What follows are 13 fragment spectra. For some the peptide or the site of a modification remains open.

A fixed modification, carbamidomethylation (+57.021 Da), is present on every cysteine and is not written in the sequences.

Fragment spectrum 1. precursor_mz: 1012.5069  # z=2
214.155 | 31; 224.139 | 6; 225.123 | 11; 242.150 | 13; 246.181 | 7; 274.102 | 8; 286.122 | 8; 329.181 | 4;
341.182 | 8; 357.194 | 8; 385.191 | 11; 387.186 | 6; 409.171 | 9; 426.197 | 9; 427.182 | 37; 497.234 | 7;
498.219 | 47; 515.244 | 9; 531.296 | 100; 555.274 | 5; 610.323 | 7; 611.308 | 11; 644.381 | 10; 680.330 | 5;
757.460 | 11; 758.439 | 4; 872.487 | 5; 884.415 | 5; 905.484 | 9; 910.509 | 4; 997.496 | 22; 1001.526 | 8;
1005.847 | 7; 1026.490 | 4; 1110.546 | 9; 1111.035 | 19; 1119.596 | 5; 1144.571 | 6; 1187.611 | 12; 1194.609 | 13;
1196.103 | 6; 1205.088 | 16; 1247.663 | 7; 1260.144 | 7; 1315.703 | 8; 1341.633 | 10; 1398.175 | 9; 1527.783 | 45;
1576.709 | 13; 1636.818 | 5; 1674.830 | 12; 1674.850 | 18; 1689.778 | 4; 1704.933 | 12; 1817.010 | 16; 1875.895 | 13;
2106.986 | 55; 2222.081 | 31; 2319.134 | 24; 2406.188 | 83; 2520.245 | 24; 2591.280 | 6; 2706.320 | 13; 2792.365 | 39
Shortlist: unidentified

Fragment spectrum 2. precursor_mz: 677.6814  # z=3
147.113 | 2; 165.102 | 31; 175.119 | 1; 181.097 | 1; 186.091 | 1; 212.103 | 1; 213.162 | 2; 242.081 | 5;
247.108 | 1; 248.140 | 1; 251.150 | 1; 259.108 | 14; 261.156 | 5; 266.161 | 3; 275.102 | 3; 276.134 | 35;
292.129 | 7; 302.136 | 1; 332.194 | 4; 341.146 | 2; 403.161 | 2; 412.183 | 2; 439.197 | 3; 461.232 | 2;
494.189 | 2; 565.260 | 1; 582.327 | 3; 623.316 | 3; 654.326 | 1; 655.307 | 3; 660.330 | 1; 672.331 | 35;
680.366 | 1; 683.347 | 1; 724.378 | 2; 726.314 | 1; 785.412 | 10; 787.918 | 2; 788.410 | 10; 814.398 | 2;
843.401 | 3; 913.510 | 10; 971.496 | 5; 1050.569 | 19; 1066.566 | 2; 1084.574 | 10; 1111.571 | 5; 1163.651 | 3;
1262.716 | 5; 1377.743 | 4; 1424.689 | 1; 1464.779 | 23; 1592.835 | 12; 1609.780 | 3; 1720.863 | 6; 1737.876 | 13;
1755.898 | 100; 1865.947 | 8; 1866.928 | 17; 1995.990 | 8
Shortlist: no confident match

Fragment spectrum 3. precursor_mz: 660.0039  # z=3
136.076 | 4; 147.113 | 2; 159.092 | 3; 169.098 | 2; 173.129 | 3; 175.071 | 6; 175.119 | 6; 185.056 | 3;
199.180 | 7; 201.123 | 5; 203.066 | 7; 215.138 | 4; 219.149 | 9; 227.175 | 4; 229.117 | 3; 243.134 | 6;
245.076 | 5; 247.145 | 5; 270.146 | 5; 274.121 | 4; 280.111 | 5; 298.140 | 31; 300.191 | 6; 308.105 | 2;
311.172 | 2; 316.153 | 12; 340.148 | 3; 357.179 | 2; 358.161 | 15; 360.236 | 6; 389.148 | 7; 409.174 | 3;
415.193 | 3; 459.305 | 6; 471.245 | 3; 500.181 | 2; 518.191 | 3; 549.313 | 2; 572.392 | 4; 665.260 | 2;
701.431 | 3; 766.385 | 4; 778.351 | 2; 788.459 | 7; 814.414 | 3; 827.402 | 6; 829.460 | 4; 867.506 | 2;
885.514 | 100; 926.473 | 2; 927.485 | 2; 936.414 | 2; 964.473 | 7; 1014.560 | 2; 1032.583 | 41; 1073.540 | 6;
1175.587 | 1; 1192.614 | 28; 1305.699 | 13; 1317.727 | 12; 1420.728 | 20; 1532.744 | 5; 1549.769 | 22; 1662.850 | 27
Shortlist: unknown

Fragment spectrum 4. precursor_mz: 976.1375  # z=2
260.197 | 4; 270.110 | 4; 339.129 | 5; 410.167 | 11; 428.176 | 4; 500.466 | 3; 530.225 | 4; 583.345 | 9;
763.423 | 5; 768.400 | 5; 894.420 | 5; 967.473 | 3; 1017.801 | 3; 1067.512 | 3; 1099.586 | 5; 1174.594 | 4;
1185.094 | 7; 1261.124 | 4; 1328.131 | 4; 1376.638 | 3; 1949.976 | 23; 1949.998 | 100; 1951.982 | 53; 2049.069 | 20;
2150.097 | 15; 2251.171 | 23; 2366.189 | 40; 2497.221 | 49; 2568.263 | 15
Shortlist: unknown

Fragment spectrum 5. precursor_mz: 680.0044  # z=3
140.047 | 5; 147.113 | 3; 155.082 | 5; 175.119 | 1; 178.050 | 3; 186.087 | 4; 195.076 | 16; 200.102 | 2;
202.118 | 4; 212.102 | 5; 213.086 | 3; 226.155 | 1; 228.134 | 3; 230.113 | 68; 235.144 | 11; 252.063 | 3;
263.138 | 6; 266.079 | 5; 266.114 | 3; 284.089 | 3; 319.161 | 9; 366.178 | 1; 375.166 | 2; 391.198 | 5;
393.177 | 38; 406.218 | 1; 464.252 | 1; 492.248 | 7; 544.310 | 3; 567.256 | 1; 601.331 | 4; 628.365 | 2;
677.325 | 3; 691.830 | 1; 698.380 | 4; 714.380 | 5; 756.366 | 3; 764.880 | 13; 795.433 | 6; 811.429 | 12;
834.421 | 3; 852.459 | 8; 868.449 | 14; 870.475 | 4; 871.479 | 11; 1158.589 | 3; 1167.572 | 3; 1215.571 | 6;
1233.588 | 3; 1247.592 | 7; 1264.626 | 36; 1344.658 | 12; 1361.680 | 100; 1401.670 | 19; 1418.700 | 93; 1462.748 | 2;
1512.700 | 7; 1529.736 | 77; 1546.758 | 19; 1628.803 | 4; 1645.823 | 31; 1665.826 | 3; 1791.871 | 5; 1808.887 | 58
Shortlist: unknown

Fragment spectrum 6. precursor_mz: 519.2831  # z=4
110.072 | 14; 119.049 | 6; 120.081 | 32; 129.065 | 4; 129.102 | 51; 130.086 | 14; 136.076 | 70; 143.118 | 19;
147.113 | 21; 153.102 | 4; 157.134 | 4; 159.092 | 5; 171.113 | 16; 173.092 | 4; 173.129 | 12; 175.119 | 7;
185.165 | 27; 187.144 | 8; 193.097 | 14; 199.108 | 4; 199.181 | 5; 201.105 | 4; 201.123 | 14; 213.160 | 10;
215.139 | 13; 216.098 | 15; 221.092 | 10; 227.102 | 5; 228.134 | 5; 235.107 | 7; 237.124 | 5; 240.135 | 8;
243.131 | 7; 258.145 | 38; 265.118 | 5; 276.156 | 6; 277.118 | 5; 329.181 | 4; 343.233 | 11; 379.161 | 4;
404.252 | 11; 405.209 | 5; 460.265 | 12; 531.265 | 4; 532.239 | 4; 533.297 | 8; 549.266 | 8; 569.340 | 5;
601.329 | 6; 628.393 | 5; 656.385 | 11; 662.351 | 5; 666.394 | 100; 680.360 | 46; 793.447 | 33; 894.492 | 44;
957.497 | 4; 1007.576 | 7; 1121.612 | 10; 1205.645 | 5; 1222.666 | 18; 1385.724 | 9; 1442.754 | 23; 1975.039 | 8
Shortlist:
1. VIEDIRKEEPEAYELLK [speculative, 20%]
2. LTTLDSKGAKQLEDALNEK [speculative, 20%]
Assigned peaks (best match):
110.072 | 14 = none; 119.049 | 6 = none; 120.081 | 32 = none; 129.065 | 4 = none; 129.102 | 51 = y1-H2O; 130.086 | 14 = y1-NH3; 136.076 | 70 = immonium Y; 143.118 | 19 = none;
147.113 | 21 = y1; 153.102 | 4 = none; 157.134 | 4 = none; 159.092 | 5 = none; 171.113 | 16 = none; 173.092 | 4 = none; 173.129 | 12 = none; 175.119 | 7 = none;
185.165 | 27 = a2; 187.144 | 8 = y3²⁺; 193.097 | 14 = none; 199.108 | 4 = none; 199.181 | 5 = none; 201.105 | 4 = none; 201.123 | 14 = none; 213.160 | 10 = b2;
215.139 | 13 = none; 216.098 | 15 = none; 221.092 | 10 = none; 227.102 | 5 = none; 228.134 | 5 = none; 235.107 | 7 = none; 237.124 | 5 = none; 240.135 | 8 = none;
243.131 | 7 = none; 258.145 | 38 = none; 265.118 | 5 = none; 276.156 | 6 = none; 277.118 | 5 = none; 329.181 | 4 = none; 343.233 | 11 = none; 379.161 | 4 = none;
404.252 | 11 = none; 405.209 | 5 = none; 460.265 | 12 = none; 531.265 | 4 = none; 532.239 | 4 = none; 533.297 | 8 = none; 549.266 | 8 = none; 569.340 | 5 = none;
601.329 | 6 = none; 628.393 | 5 = none; 656.385 | 11 = none; 662.351 | 5 = none; 666.394 | 100 = none; 680.360 | 46 = none; 793.447 | 33 = none; 894.492 | 44 = none;
957.497 | 4 = none; 1007.576 | 7 = none; 1121.612 | 10 = none; 1205.645 | 5 = none; 1222.666 | 18 = none; 1385.724 | 9 = none; 1442.754 | 23 = none; 1975.039 | 8 = y16

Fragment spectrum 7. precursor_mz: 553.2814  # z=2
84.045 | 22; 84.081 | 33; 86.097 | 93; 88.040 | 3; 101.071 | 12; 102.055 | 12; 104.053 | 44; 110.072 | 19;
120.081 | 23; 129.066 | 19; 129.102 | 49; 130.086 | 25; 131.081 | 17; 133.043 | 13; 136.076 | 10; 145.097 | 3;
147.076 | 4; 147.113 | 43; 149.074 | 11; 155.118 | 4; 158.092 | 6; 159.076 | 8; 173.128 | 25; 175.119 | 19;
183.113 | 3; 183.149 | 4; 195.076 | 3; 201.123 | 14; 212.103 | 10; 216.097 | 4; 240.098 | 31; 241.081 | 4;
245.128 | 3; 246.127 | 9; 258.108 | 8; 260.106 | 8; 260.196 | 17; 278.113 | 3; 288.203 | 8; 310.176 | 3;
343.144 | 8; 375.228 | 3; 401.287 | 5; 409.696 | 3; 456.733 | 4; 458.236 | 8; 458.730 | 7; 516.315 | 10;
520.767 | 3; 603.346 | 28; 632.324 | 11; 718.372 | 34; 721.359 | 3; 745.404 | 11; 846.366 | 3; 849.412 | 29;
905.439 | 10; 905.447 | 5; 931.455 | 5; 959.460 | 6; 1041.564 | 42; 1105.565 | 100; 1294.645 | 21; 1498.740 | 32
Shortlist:
1. MQTLDQELK [fair, 75%]
Assigned peaks:
84.045 | 22 = immonium E-H2O; 84.081 | 33 = immonium K-NH3; 86.097 | 93 = immonium L/I; 88.040 | 3 = immonium D; 101.071 | 12 = immonium Q; 102.055 | 12 = immonium E; 104.053 | 44 = immonium M; 110.072 | 19 = none;
120.081 | 23 = none; 129.066 | 19 = none; 129.102 | 49 = y1-H2O; 130.086 | 25 = y1-NH3; 131.081 | 17 = none; 133.043 | 13 = none; 136.076 | 10 = none; 145.097 | 3 = none;
147.076 | 4 = none; 147.113 | 43 = y1; 149.074 | 11 = none; 155.118 | 4 = none; 158.092 | 6 = none; 159.076 | 8 = none; 173.128 | 25 = none; 175.119 | 19 = none;
183.113 | 3 = none; 183.149 | 4 = none; 195.076 | 3 = none; 201.123 | 14 = none; 212.103 | 10 = none; 216.097 | 4 = none; 240.098 | 31 = none; 241.081 | 4 = none;
245.128 | 3 = none; 246.127 | 9 = none; 258.108 | 8 = none; 260.106 | 8 = b2; 260.196 | 17 = y2; 278.113 | 3 = none; 288.203 | 8 = none; 310.176 | 3 = none;
343.144 | 8 = b3-H2O; 375.228 | 3 = none; 401.287 | 5 = none; 409.696 | 3 = none; 456.733 | 4 = none; 458.236 | 8 = none; 458.730 | 7 = none; 516.315 | 10 = none;
520.767 | 3 = none; 603.346 | 28 = none; 632.324 | 11 = y5; 718.372 | 34 = none; 721.359 | 3 = none; 745.404 | 11 = y6; 846.366 | 3 = b7; 849.412 | 29 = none;
905.439 | 10 = none; 905.447 | 5 = none; 931.455 | 5 = none; 959.460 | 6 = none; 1041.564 | 42 = none; 1105.565 | 100 = none; 1294.645 | 21 = none; 1498.740 | 32 = none

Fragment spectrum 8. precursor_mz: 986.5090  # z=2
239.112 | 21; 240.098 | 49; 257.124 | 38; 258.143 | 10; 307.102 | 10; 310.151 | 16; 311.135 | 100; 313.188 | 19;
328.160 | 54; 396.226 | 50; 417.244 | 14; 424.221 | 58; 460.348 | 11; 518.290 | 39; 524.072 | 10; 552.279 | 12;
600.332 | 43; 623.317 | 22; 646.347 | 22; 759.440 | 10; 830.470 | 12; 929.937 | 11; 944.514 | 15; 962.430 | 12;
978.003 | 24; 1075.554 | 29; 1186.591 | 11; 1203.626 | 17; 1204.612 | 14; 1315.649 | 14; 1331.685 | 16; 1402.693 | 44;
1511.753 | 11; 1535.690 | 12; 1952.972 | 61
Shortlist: unidentified

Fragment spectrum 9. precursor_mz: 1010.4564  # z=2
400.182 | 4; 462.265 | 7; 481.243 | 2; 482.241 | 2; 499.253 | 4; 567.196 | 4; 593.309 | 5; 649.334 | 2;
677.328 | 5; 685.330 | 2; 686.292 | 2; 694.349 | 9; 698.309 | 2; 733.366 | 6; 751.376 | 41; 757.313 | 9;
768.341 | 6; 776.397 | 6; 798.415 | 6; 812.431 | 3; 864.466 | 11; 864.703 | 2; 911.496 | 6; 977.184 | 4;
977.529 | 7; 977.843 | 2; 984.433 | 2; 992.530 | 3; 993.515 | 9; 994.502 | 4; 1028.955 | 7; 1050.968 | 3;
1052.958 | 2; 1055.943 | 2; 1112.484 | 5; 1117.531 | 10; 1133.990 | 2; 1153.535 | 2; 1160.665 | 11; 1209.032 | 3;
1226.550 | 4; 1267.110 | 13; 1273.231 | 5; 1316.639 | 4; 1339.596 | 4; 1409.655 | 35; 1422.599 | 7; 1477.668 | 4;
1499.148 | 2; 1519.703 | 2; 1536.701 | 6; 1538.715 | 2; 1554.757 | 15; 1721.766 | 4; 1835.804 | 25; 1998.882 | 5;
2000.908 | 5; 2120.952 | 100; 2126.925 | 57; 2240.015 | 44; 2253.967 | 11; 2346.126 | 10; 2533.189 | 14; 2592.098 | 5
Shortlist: no confident match

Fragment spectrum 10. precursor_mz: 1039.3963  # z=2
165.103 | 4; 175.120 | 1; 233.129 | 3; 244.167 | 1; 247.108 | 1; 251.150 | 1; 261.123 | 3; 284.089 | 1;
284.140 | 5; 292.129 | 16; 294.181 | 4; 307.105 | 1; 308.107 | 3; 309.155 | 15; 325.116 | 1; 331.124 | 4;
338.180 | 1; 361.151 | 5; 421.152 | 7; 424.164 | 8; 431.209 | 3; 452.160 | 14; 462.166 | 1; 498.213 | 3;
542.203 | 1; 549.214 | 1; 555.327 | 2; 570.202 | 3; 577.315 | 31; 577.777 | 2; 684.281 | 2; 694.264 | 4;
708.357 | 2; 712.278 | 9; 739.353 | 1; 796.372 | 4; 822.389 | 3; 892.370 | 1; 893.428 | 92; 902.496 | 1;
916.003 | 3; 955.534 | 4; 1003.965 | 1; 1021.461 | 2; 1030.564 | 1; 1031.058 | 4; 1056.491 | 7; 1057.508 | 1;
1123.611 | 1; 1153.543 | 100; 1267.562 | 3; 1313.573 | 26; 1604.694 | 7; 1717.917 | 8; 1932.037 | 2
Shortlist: no peptide assigned

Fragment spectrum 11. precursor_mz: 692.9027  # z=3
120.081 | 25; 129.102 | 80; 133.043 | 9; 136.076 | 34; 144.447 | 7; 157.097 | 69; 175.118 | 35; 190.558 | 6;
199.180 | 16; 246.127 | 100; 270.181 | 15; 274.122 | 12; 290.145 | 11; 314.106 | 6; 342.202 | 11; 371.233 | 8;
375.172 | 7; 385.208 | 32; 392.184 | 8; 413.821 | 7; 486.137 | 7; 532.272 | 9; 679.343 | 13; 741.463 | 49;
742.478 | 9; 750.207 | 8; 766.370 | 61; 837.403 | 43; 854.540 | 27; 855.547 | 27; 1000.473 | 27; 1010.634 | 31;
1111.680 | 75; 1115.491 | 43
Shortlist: not identified

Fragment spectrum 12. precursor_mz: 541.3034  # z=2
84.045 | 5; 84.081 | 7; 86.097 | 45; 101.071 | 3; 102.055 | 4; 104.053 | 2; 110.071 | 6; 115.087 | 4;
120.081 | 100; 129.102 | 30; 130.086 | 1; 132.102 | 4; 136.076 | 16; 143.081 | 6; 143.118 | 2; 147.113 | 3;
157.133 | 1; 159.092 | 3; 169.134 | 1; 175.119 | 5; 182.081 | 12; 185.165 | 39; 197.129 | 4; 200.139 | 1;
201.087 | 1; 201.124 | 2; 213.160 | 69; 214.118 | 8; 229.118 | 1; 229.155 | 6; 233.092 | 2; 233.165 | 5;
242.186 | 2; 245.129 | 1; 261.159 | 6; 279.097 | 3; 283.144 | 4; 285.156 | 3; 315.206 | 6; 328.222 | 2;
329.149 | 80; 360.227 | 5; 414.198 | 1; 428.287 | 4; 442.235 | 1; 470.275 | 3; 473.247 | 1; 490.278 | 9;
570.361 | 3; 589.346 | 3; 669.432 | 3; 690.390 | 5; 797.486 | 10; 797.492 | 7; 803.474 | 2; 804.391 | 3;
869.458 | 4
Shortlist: no reliable match

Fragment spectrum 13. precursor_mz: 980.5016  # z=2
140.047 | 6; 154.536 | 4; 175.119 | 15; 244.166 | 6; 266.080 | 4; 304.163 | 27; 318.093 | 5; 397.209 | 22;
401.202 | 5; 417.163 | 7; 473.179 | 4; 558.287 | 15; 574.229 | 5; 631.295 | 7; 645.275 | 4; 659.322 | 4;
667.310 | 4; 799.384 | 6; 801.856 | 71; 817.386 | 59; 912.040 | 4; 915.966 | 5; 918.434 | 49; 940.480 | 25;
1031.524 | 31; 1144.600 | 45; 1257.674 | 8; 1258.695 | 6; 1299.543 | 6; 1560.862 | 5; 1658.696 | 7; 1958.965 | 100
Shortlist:
1. LADTSNTLLLTPSCQTPK [good, 90%]
Assigned peaks:
140.047 | 6 = none; 154.536 | 4 = none; 175.119 | 15 = none; 244.166 | 6 = y2; 266.080 | 4 = none; 304.163 | 27 = none; 318.093 | 5 = none; 397.209 | 22 = none;
401.202 | 5 = b4; 417.163 | 7 = none; 473.179 | 4 = int. PSCQ; 558.287 | 15 = none; 574.229 | 5 = int. PSCQT; 631.295 | 7 = none; 645.275 | 4 = none; 659.322 | 4 = none;
667.310 | 4 = none; 799.384 | 6 = b8-NH3; 801.856 | 71 = none; 817.386 | 59 = y7; 912.040 | 4 = none; 915.966 | 5 = none; 918.434 | 49 = y8; 940.480 | 25 = none;
1031.524 | 31 = y9; 1144.600 | 45 = y10; 1257.674 | 8 = none; 1258.695 | 6 = none; 1299.543 | 6 = none; 1560.862 | 5 = none; 1658.696 | 7 = none; 1958.965 | 100 = none

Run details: organism=Nematostella vectensis. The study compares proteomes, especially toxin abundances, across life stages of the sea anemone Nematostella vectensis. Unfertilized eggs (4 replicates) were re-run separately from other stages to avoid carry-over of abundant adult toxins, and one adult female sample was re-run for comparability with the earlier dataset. Enzymatic digestion was performed using trypsin. Source instrument: Q Exactive. Where isotope peaks gave a fragment's charge, it was converted to its singly charged m/z.